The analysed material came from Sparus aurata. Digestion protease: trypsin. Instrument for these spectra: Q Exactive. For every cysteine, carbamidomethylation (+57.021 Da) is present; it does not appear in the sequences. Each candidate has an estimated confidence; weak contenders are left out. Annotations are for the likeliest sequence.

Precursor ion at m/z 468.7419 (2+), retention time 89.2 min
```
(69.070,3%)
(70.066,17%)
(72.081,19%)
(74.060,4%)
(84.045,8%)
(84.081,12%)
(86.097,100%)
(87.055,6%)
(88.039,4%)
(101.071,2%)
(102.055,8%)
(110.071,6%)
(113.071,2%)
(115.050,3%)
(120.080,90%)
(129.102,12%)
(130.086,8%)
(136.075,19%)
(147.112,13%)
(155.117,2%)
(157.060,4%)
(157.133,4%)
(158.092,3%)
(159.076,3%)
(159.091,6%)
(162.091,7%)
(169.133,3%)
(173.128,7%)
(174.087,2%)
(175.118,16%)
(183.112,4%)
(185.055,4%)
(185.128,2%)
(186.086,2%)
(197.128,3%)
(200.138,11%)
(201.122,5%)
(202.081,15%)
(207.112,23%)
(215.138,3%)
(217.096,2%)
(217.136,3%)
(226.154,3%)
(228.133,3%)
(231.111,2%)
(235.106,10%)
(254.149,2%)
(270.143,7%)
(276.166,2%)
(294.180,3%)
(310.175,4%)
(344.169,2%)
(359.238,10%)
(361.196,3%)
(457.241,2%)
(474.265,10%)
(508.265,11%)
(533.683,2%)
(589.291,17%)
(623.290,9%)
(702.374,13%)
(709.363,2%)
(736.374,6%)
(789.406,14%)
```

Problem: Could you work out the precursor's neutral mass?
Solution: By the relation M = (m/z − 1.00728) × 2, M is 935.469 Da.

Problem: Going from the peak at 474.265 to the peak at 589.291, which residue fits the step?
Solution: The two peaks differ by 115.026; this matches aspartate (D), residue mass 115.027.

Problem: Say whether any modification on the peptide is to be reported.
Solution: Modifications to report: none.

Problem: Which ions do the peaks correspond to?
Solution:
y1	175.118
y3	359.238
y4	474.265
y5	589.291
y6	702.374
y7	789.406
b2	235.106
y1-17	158.092
y4-17	457.241
b2-18	217.096
a2	207.112
internal AL-28	157.133
internal SI-28	173.128
internal SI-18	183.112
internal AL	185.128
internal SI	201.122
imm. L/I	86.097
imm. D	88.039
imm. F	120.080

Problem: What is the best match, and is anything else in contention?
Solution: FSIDDALR (99%)

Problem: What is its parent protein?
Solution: Periplakin (PPL, A0A671V0I1), residues 1721 to 1728.

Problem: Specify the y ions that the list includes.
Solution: y1, y3, y4, y5, y6 and y7.

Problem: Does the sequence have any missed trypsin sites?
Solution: None present.